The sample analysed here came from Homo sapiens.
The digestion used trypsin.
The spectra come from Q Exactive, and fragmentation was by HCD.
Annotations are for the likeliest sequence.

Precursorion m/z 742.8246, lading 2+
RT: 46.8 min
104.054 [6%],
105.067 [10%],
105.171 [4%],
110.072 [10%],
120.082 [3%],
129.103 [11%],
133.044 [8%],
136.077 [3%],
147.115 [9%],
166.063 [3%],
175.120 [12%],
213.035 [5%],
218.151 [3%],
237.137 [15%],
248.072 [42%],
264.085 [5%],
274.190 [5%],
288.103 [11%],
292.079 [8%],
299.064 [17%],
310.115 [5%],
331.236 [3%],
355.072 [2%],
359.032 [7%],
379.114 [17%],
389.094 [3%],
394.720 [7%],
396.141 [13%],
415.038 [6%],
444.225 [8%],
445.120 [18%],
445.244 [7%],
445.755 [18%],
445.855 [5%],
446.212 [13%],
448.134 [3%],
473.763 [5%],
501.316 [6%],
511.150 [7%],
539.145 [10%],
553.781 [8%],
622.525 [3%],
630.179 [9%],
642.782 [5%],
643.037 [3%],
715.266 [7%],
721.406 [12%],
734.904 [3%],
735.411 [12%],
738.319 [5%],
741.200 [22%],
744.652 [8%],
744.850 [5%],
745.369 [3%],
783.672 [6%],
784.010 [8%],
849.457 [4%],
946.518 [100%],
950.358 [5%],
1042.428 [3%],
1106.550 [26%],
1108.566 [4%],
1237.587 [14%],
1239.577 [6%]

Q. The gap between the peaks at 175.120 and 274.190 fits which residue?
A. For a gap of 99.070, the match is valine (V), with residue mass 99.068.

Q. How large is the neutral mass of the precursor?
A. 1483.635 Da, i.e. (m/z − 1.00728) × 2.

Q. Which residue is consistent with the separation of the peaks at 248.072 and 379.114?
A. The difference is 131.042, which corresponds to methionine (M), residue mass 131.040.

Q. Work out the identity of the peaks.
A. 104.054 (imm M); 133.044 (imm C(cam)); 136.077 (imm Y); 175.120 (y1); 248.072 (b2); 264.085 (C[Carbamidomethyl]M-CO internal); 274.190 (y2); 292.079 (C[Carbamidomethyl]M internal); 379.114 (b3); 473.763 (y8++); 501.316 (y4); 511.150 (a4); 539.145 (b4); 553.781 (y9++); 721.406 (y6); 849.457 (y7); 946.518 (y8); 1106.550 (y9); 1237.587 (y10)

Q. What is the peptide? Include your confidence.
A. SC[Carbamidomethyl]MC[Carbamidomethyl]PQGYQVVR - 0.99

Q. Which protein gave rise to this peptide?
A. EGF-containing fibulin-like extracellular matrix protein 1 (EFEMP1, Q12805), residues 317 to 328.

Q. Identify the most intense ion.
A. m/z 946.518 is y8: the last 8 residues (PQGYQVVR), charge 1+.